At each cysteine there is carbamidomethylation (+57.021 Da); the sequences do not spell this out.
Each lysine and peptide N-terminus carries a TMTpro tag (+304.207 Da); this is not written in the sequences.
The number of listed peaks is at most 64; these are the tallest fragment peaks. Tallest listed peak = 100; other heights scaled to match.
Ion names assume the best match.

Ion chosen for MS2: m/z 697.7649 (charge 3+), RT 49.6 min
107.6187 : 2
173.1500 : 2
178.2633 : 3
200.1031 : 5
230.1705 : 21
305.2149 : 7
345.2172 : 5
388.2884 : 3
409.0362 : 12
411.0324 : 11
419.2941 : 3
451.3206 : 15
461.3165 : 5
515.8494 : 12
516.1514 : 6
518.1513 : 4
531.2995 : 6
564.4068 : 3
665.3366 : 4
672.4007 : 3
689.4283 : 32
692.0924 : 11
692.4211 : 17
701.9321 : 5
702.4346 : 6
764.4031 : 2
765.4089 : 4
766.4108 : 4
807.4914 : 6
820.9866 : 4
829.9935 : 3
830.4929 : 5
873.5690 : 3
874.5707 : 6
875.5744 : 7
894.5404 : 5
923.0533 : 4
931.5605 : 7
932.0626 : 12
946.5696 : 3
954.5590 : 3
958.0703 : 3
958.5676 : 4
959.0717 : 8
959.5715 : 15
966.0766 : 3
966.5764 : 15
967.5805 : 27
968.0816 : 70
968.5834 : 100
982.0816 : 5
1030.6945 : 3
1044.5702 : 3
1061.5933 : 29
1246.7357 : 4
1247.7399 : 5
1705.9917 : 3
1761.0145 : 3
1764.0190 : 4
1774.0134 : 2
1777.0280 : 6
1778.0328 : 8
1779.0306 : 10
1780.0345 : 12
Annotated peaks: cleaved tag (305.2149), b3++ (345.2172), y1 (451.3206), b1 (461.3165), y3++ (515.8494), b7++ (531.2995), b3-NH3 (672.4007), b3 (689.4283), prec-NH3+++ (692.0924), prec-NH3+++ iso1 (692.4211), y7++ (701.9321), y7++ iso1 (702.4346), b9++ (820.9866), b6 (946.5696), y3 (1030.6945), b7-NH3 (1044.5702), b7 (1061.5933)
Rank 1: RIDGSLDFKK
Assignment confidence: 0.99
Modifications: only the fixed ones
Theoretical neutral mass: 2090.2670 Da
Error: +2.8 ppm
Explained intensity: 27%
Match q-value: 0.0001
Protein match: Fibrinogen gamma chain (Fgg, Q8VCM7)
Position in protein: 222-231
Taxon: Mus musculus
Measured neutral mass: 2090.273 Da

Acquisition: Organism: Mus musculus. The sample: material: heart. Protein cleavage by trypsin. These are HCD spectra acquired on Orbitrap Fusion Lumos.